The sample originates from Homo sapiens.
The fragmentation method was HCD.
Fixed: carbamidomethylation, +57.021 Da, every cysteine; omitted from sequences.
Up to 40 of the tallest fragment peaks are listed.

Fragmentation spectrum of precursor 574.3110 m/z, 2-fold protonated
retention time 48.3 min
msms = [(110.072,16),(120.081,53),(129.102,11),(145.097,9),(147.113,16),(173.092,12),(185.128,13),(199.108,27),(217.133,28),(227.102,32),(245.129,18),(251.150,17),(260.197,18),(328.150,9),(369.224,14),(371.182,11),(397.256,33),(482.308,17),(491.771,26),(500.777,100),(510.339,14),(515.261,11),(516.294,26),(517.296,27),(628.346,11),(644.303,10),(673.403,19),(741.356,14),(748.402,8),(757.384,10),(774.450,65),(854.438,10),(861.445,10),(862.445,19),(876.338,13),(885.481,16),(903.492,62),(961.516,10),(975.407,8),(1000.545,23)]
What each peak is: 110.07 (immonium H), 120.08 (immonium F), 129.10 (y1-H2O), 147.11 (y1), 199.11 (int PE-CO), 217.13 (a2), 227.10 (int PE), 245.13 (b2), 251.15 (int IH), 260.20 (y2), 328.15 (int PET), 397.26 (y3), 491.77 (y8-H2O 2+), 500.78 (y8 2+), 510.34 (y4), 515.26 (int TYIH), 673.40 (y5), 741.36 (int PETYIH), 774.45 (y6), 885.48 (y7-H2O), 903.49 (y7), 1000.55 (y8)
Match: FPETYIHLK (secure)
PTMs: none
Chemical formula: C56H82N12O14
Calculated monoisotopic mass: 1146.6073 Da
Intensity explained: 72%
Bond coverage: 8 of 8
Order not fixed by the main ion series: none